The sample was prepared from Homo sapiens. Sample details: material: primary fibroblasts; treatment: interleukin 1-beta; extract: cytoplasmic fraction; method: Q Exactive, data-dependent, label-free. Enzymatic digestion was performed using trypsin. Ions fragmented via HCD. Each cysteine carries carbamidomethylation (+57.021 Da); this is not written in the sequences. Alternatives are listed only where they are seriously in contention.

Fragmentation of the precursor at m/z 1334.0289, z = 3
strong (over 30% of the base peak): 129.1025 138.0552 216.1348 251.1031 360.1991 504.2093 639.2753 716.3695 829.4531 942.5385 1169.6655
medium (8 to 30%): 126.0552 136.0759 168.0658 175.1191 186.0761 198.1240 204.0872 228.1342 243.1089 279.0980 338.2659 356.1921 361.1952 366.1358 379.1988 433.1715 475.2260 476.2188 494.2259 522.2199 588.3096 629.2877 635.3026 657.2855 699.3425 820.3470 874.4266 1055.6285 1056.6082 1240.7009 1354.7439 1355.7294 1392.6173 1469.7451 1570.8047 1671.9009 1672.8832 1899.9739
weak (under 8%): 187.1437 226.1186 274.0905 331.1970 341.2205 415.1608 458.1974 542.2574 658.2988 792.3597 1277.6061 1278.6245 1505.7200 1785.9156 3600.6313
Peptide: DYSKYYKTIDDLKNQILNLTTDNANILLQIDNAR (secure, 99%)
Mods: none | Elemental formula: C176H283N47O59 | Precursor error: +1.5 ppm | Intensity explained: 60% | Backbone bonds with an ion: 18 of 33 | Protein: Keratin, type I cytoskeletal 10 (KRT10, P13645) | Taxon: Homo sapiens | Observed mass: 3999.065 Da | Residues the ladder does not order: D1-Y2, S3-K4, K7-D10, D11-L12, K13-N14, Q15-D22, N32-A33
Assigned peaks: 175.1191 = y(1) +R, 360.1991 = y(3) +NA, 475.2260 = y(4) +D, 588.3096 = y(5) +I, 716.3695 = y(6) +Q, 829.4531 = y(7) +L, 942.5385 = y(8) +L, 1055.6285 = y(9) +I, 1169.6655 = y(10) +N, 1240.7009 = y(11) +A, 1354.7439 = y(12) +N, 279.0980 = b(2) +DY, 494.2259 = b(4) +SK, 657.2855 = b(5) +Y, 820.3470 = b(6) +Y, 1277.6061 = b(10), 1505.7200 = b(12) +DL, 874.4266 = b(14)²⁺ +KN, 458.1974 = y(4)-NH3, 699.3425 = y(6)-NH3, 476.2188 = b(4)-H2O, 639.2753 = b(5)-H2O, 251.1031 = a(2), 792.3597 = a(6), 198.1240 = int(SK-H2O), 216.1348 = int(SK), 228.1342 = int(LN), 243.1089 = int(NQ), 341.2205 = int(ILN), 356.1921 = int(NQI), 379.1988 = int(YSK), 415.1608 = int(DNAN), 542.2574 = int(YSKY), 136.0759 = imm Y